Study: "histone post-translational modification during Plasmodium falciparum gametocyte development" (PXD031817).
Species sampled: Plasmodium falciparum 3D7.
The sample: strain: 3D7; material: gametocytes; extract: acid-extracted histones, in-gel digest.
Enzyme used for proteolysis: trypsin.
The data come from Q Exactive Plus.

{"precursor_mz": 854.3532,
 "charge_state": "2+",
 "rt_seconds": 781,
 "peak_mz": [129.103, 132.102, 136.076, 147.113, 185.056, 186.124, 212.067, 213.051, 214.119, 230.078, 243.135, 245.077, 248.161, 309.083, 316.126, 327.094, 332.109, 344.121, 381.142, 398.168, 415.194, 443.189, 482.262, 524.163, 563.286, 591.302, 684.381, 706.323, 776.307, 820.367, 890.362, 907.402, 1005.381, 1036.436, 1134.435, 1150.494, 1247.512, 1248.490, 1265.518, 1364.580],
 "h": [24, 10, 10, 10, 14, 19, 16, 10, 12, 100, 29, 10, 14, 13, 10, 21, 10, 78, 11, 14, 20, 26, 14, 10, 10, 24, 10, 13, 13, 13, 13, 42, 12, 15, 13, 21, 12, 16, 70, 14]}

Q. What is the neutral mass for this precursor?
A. The value is 1706.692 Da, the product of (m/z − 1.00728) and 2.

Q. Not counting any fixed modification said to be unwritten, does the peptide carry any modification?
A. No, none.

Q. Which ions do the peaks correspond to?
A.
132.102  y1
591.302  y5
706.323  y6
820.367  y7
907.402  y8
1036.436  y9
1150.494  y10
1265.518  y11
1364.580  y12
230.078  b2
344.121  b3
443.189  b4
243.135  y2-H2O
890.362  y8-NH3
1247.512  y11-H2O
1248.490  y11-NH3
212.067  b2-H2O
213.051  b2-NH3
327.094  b3-NH3
316.126  a3
415.194  a4
186.124  int. NV-CO
214.119  int. NV
245.077  int. DE
332.109  int. SDE

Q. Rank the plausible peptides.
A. DNNVDNESNDKSDEL
Est. probability: 99%

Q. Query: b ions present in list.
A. b2, b3 and b4.